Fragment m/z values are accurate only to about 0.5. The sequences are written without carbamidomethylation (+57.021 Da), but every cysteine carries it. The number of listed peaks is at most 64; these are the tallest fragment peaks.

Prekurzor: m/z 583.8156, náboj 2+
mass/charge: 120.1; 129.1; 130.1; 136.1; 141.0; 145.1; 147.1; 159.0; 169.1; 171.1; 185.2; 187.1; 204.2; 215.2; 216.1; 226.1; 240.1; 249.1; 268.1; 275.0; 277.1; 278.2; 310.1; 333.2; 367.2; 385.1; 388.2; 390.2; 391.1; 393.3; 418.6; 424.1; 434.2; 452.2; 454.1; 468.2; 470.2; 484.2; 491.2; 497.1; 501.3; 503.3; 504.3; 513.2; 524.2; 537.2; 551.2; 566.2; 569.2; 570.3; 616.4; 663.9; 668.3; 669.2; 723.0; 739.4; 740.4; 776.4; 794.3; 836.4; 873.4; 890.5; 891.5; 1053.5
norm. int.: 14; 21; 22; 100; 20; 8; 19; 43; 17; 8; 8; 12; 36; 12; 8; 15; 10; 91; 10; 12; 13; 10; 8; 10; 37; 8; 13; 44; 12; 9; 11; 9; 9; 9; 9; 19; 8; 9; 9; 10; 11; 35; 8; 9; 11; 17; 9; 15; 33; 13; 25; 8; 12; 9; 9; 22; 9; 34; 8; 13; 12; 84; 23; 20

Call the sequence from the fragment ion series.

A precursor at m/z 583.8156 with charge 2+ means a neutral mass of 1165.617 Da.

In the y series, reading runs from the C-terminus and begins at water plus a proton (19.018):
y1 147.1: +128.1 = K/Q
y? 333.2: +186.1 = maybe W, or A + D, or E + G, or S + V; order not shown
y? 390.2: +57.0 = G
y? 503.3: +113.1 = L/I
y? 616.4: +113.1 = L/I
y? 776.4: +160.0 = C(+57.02)
y? 890.5: +114.1 = N
y? 1053.5: +163.0 = Y
From the last y ion to the intact peptide (MH+): 113.1 = L/I

b-ion series, N-terminus onward, starting at 1.007 (a proton):
b2 277.1: +276.1 = maybe E + F, or E + M(+15.99), or L/I + Y; order not shown
b4 551.2: +274.1 = maybe C(+57.02) + N, or H + H; order not shown

Reading, N- to C-terminus: LYNCLLG{186.1}(K/Q) (unresolved stretches are given as masses). L is written for L/I.

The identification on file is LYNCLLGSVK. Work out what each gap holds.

186.1 Da is SV, whose residues add up to 186.100.
Its calculated mass is 1165.617 Da, and the precursor gives 1165.617.

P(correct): 99%
Identified fragments: 129.1 = y1-18, 130.1 = y1-17, 136.1 = Y immonium, 147.1 = y1, 249.1 = a2, 277.1 = b2, 333.2 = y3, 390.2 = y4, 503.3 = y5, 504.3 = y5 M+1, 551.2 = b4, 616.4 = y6, 776.4 = y7, 873.4 = y8-17, 890.5 = y8, 891.5 = y8 M+1, 1053.5 = y9